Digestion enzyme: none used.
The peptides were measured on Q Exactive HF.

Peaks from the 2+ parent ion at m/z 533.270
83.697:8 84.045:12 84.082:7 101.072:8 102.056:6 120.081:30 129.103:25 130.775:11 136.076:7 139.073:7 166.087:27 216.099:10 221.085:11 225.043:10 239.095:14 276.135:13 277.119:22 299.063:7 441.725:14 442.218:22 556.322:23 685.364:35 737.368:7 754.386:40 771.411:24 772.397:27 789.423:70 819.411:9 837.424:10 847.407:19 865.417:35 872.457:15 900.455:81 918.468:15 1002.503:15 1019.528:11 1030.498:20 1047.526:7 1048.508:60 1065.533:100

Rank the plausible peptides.
VKRGDESQF (high)

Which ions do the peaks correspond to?
166.09 -> y1 | 556.32 -> b5 | 685.36 -> b6 | 772.40 -> b7 | 900.46 -> b8 | 276.14 -> y2-H2O | 277.12 -> y2-NH3 | 754.39 -> b7-H2O | 441.73 -> b8-H2O²⁺ | 442.22 -> b8-NH3²⁺ | 872.46 -> a8 | 1065.53 -> parent | 84.05 -> imm. E-H2O | 84.08 -> imm. K-NH3 | 101.07 -> imm. Q | 102.06 -> imm. E | 120.08 -> imm. F

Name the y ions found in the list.
y1.

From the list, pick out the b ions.
b5, b6, b7 and b8.